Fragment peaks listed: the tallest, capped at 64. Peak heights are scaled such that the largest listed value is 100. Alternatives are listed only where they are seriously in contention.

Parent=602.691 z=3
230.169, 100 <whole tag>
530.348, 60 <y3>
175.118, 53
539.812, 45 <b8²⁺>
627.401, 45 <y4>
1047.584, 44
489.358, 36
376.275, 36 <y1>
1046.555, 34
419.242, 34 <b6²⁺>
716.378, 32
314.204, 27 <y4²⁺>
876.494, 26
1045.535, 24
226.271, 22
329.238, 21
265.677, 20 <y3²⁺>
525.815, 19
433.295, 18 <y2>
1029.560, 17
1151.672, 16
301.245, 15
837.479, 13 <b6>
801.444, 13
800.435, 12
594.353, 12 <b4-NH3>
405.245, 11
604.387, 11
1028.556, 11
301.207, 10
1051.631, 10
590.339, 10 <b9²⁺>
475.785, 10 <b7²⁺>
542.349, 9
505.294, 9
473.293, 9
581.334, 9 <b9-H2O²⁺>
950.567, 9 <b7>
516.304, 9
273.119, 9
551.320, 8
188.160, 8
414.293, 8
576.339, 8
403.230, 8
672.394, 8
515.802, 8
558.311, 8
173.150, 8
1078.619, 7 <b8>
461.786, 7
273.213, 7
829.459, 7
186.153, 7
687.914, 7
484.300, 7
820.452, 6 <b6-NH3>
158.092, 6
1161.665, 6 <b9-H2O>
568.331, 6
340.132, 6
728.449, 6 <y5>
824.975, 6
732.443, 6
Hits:
- (+229.16)-RPAGPELQTPPGK(+229.16) (99%)
Chemical formula: C75[13C]8H138N20[15N]2O22
Monoisotopic mass: 1805.0565 Da
Matched intensity: 43%
Bonds covered: 7 of 12
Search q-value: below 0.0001

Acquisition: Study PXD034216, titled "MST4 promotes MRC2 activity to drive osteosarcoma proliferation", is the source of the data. The origin of the sample is Homo sapiens. Conditions of this sample: strain: SaOS-2; material: osteosarcoma cells; tmt mix: MST4 overexpression and empty vector control, three replicates each. Proteolytic enzyme: trypsin. Note that the data were acquired on Orbitrap Fusion with HCD fragmentation.